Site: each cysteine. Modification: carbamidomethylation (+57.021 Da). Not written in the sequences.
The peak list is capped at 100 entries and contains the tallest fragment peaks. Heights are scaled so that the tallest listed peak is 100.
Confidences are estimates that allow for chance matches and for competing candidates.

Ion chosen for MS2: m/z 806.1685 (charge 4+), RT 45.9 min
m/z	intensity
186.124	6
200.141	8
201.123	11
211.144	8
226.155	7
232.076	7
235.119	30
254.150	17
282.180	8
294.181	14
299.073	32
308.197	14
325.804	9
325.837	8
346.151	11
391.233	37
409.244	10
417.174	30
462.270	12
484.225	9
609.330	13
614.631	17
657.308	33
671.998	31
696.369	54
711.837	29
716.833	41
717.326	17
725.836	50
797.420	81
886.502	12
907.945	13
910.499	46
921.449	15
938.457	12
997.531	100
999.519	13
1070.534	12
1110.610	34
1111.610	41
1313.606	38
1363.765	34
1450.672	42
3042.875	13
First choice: HPEEM[+15.9949]DRPHAPHPPLTPGVLSLTSFTSVR [90%]
Modified residues: oxidation on M5
Molecular formula: C142H221N41O43S
Precursor mass error: +11.2 ppm
Intensity explained: 47%
Cleavages seen: 10 of 28
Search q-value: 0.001
Protein: Inactive rhomboid protein 2 (RHBDF2, Q6PJF5)
Protein positions: 198-226
Taxon: Homo sapiens
Order not shown by the fragments: H1-P2, E3-H12, P13-T16, P17-V19, T26-R29
Ions assigned: 235.119 (b2), 254.150 (internal-PGV), 308.197 (internal-PPL), 346.151 (b3-H2O), 409.244 (internal-PPLT), 462.270 (y4), 609.330 (y5), 696.369 (y6), 797.420 (y7), 886.502 (y17 2+), 910.499 (y8), 997.531 (y9), 1110.610 (y10), 1111.610 (y10 isotope), 1363.765 (y13)

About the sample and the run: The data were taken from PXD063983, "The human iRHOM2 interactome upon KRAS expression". In terms of species, the sample is from Homo sapiens. Conditions of this sample: material: cells (anti-HA immunoprecipitate); genotype: HA-iRhom2 wild type; treatment: GFP control; medium: DMEM high glucose with 10% FBS; extract: anti-HA pull-down, on-bead tryptic digest. Digestion was done with trypsin. Note that the data were acquired on Q Exactive with HCD fragmentation.